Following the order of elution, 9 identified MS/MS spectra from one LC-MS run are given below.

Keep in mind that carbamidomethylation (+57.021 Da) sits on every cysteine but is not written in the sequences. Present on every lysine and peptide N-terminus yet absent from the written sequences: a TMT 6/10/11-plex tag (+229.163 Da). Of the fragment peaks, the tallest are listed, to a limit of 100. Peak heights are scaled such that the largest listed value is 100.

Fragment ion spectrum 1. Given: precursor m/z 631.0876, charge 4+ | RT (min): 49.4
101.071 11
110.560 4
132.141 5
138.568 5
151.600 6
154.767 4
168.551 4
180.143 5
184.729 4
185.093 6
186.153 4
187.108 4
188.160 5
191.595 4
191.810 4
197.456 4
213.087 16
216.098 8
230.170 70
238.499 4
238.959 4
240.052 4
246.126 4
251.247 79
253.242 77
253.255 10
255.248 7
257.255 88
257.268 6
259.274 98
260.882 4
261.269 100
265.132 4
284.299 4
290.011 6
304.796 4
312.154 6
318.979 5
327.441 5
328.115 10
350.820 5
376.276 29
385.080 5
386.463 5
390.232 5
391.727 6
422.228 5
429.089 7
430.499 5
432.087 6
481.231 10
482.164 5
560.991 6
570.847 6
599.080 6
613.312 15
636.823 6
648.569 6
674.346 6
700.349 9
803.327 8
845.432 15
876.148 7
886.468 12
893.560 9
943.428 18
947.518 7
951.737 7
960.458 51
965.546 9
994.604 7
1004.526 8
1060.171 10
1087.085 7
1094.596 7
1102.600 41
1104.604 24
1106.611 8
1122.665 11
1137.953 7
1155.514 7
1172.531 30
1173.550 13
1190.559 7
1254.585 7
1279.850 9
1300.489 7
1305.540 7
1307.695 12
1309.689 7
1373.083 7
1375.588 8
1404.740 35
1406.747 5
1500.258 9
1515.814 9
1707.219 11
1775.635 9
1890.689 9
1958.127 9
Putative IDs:
  REDSQDPDVQQTCKK (99%)
Peak assignments: 376.276 -> y1 +K, 893.560 -> y3 +CK, 994.604 -> y4 +T, 1122.665 -> y5 +Q, 845.432 -> b5, 960.458 -> b6 +D, 1172.531 -> b8 +PD, 700.349 -> b10++ +VQ, 613.312 -> b3-NH3, 943.428 -> b6-NH3, 1155.514 -> b8-NH3, 1254.585 -> b9-NH3, 101.071 -> immonium Q, 230.170 -> whole tag

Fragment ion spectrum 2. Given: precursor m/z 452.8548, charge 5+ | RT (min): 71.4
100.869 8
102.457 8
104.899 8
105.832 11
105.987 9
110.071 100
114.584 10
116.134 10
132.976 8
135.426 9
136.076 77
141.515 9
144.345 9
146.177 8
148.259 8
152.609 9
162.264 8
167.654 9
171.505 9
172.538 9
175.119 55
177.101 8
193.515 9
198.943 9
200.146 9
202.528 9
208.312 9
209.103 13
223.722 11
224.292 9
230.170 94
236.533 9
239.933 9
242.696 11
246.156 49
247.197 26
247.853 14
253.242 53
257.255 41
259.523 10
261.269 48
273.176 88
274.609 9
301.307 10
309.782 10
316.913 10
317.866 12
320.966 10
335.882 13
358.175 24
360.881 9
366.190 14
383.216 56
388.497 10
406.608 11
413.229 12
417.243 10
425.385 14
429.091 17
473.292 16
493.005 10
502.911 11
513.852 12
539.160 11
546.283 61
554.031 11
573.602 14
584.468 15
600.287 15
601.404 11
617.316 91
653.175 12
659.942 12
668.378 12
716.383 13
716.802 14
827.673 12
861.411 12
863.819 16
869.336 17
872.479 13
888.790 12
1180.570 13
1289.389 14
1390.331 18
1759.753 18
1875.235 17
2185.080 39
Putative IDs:
  EREIDKDTVVAYHAR (99%)
Peak assignments: 175.119 -> y1 +R, 246.156 -> y2 +A, 383.216 -> y3 +H, 546.283 -> y4 +Y, 617.316 -> y5 +A, 716.383 -> y6 +V, 366.190 -> y3-NH3, 600.287 -> y5-NH3, 110.071 -> immonium H, 136.076 -> immonium Y, 230.170 -> whole tag

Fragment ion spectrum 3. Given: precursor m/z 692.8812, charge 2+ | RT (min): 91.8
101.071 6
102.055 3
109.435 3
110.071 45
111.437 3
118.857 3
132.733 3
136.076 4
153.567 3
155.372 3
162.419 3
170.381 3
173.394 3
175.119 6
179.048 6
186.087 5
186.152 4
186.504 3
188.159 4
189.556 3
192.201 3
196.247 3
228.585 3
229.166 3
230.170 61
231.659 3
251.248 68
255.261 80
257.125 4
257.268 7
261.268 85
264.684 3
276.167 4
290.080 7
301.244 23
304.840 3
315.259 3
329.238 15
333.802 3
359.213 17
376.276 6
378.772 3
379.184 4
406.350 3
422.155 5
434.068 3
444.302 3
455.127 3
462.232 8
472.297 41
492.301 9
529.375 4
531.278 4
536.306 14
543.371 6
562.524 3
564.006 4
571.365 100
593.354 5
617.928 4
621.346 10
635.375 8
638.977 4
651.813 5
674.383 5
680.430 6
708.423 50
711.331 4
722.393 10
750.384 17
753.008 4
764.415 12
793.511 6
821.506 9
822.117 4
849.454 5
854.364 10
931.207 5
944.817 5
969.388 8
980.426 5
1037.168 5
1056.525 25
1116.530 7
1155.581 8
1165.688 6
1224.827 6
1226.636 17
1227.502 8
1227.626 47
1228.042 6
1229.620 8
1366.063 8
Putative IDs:
  VYEEVCK (90%)
Peak assignments: 376.276 -> y1 +K, 536.306 -> y2 +C, 635.375 -> y3 +V, 764.415 -> y4 +E, 1056.525 -> y6 +YE, 329.238 -> b1 +V, 492.301 -> b2 +Y, 621.346 -> b3 +E, 750.384 -> b4 +E, 849.454 -> b5 +V, 301.244 -> a1, 593.354 -> a3, 722.393 -> a4, 102.055 -> immonium E, 136.076 -> immonium Y, 230.170 -> whole tag

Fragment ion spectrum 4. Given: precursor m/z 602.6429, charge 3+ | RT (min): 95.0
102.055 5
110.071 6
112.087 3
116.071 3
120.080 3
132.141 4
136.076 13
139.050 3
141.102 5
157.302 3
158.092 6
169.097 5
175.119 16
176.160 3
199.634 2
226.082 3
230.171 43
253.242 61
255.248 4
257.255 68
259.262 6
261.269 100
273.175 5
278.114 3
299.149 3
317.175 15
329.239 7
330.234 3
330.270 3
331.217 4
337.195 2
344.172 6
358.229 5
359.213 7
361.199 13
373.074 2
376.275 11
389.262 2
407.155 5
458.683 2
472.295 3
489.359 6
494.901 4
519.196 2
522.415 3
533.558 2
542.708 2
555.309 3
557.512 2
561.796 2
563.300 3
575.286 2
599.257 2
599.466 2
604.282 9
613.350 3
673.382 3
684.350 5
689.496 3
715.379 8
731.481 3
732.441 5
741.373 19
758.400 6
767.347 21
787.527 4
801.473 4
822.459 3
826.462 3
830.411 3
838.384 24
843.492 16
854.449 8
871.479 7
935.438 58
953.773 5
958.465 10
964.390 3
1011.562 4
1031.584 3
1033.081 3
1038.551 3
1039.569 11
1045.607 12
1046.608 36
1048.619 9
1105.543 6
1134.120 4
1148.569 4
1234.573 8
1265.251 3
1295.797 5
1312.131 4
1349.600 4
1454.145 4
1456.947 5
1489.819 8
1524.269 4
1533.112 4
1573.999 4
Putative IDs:
  GREEGLPAYNEWR (99%)
Peak assignments: 175.119 -> y1 +R, 361.199 -> y2 +W, 604.282 -> y4 +NE, 767.347 -> y5 +Y, 838.384 -> y6 +A, 935.438 -> y7 +P, 1105.543 -> y9 +GL, 758.400 -> b5, 871.479 -> b6 +L, 1039.569 -> b8 +PA, 158.092 -> y1-NH3, 344.172 -> y2-NH3, 555.309 -> b3-NH3, 684.350 -> b4-NH3, 741.373 -> b5-NH3, 854.449 -> b6-NH3, 843.492 -> a6, 407.155 -> YNE internal, 102.055 -> immonium E, 112.087 -> immonium R-NH3, 136.076 -> immonium Y, 230.171 -> whole tag

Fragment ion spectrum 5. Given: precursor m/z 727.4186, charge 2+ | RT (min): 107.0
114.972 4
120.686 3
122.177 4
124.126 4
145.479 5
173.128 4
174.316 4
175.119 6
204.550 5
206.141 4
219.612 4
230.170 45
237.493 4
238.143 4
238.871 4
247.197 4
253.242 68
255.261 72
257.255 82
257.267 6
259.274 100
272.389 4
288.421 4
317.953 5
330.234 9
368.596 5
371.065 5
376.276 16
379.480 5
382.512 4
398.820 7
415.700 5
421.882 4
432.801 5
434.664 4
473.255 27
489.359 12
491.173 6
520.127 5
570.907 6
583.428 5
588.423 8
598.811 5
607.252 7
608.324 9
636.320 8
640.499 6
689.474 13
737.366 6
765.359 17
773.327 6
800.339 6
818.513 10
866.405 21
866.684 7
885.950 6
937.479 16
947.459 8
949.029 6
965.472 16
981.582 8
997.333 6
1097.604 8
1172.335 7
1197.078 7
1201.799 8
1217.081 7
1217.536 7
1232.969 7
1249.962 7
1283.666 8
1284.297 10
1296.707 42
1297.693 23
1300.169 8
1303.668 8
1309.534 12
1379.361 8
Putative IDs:
  QDYETVLK (99%)
Peak assignments: 376.276 -> y1 +K, 489.359 -> y2 +L, 588.423 -> y3 +V, 689.474 -> y4 +T, 818.513 -> y5 +E, 981.582 -> y6 +Y, 473.255 -> b2 +QD, 636.320 -> b3 +Y, 765.359 -> b4 +E, 866.405 -> b5 +T, 965.472 -> b6 +V, 947.459 -> b6-H2O, 330.234 -> a1, 608.324 -> a3, 737.366 -> a4, 937.479 -> a6, 230.170 -> whole tag

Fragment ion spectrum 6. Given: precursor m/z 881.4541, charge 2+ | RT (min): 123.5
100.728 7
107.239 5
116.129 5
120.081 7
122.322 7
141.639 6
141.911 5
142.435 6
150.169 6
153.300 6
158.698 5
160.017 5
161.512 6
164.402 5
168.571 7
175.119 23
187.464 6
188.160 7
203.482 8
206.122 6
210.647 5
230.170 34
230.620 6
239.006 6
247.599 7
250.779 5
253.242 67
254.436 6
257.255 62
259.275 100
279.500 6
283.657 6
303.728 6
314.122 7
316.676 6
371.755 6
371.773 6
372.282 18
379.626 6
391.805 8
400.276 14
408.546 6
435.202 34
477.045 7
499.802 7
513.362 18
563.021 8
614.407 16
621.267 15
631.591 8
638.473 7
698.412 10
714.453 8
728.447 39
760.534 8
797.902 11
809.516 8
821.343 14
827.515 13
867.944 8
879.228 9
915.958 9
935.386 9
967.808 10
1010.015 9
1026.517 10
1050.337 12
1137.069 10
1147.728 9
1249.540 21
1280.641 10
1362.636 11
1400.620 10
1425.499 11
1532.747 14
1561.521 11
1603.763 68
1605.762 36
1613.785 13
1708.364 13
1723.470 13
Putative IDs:
  GLLTNVNAEADMER (99%)
Peak assignments: 175.119 -> y1 +R, 435.202 -> y3 +ME, 621.267 -> y5 +AD, 821.343 -> y7 +AE, 935.386 -> y8 +N, 1249.540 -> y11 +TNV, 1362.636 -> y12 +L, 400.276 -> b2 +GL, 513.362 -> b3 +L, 614.407 -> b4 +T, 728.447 -> b5 +N, 827.515 -> b6 +V, 809.516 -> b6-H2O, 372.282 -> a2, 230.170 -> whole tag

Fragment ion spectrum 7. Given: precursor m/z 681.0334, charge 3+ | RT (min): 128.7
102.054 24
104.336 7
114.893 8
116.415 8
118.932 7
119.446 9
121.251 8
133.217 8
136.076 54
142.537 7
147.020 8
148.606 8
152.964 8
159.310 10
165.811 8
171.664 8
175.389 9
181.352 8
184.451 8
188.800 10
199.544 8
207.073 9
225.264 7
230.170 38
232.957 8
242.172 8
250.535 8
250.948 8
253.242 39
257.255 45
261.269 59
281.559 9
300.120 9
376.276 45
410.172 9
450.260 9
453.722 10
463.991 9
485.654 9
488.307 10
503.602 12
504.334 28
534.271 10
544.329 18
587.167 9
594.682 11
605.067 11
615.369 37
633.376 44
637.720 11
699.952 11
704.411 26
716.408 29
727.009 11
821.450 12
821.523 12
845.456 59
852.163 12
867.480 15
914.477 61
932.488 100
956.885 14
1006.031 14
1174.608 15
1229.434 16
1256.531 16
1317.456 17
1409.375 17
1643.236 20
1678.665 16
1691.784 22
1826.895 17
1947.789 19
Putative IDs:
  INSATESLEYAEQK (99%)
Peak assignments: 376.276 -> y1 +K, 504.334 -> y2 +Q, 633.376 -> y3 +E, 704.411 -> y4 +A, 867.480 -> y5 +Y, 544.329 -> b3 +INS, 615.369 -> b4 +A, 716.408 -> b5 +T, 845.456 -> b6 +E, 932.488 -> b7 +S, 1174.608 -> b9 +LE, 914.477 -> b7-H2O, 102.054 -> immonium E, 136.076 -> immonium Y, 230.170 -> whole tag

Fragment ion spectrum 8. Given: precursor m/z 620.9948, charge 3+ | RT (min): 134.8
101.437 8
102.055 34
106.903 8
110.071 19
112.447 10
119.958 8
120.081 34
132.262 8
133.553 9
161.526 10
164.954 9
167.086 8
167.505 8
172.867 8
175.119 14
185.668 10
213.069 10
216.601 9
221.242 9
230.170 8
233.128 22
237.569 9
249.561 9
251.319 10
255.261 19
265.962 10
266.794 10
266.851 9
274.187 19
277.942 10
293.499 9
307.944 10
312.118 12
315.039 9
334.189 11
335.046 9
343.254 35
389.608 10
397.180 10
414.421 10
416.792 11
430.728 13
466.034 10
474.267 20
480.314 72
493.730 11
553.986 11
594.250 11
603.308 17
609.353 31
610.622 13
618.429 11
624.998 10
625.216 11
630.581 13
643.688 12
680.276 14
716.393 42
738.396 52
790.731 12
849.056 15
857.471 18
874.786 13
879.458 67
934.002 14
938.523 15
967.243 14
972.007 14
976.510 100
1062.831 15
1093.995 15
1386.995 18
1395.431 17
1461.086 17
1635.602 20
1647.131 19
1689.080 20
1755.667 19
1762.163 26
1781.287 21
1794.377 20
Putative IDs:
  LHEEFPYLEAEVR (99%)
Peak assignments: 175.119 -> y1 +R, 274.187 -> y2 +V, 474.267 -> y4 +AE, 603.308 -> y5 +E, 716.393 -> y6 +L, 879.458 -> y7 +Y, 976.510 -> y8 +P, 343.254 -> b1 +L, 480.314 -> b2 +H, 609.353 -> b3 +E, 738.396 -> b4 +E, 102.055 -> immonium E, 110.071 -> immonium H, 120.081 -> immonium F, 230.170 -> whole tag

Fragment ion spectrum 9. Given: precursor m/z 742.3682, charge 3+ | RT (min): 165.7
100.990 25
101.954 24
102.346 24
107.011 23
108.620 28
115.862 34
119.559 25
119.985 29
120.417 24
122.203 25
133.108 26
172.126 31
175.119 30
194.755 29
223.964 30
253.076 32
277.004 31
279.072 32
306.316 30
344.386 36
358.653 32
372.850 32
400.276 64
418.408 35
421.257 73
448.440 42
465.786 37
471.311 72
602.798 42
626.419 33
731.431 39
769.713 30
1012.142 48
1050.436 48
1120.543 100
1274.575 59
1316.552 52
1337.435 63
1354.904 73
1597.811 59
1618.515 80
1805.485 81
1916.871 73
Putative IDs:
  AVAPYMQDPEFNPDFVR (90%)
Peak assignments: 175.119 -> y1 +R, 421.257 -> y3 +FV, 1120.543 -> y9, 400.276 -> b2 +AV, 471.311 -> b3 +A, 731.431 -> b5 +PY

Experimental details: The sample material stems from Mytilus galloprovincialis. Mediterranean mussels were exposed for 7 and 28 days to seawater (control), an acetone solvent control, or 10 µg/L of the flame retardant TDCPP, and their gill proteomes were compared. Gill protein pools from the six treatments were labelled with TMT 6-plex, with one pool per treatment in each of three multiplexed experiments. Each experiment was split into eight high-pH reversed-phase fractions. Sample conditions: run type: fraction series; material: gills; mixed conditions: control, solvent control (acetone) and TDCPP 10 µg/L at 7 and 28 days; extract: high pH reversed-phase peptide fraction; fraction: fraction 3. Proteolysis: trypsin. Note that the instrument was LTQ Orbitrap Elite.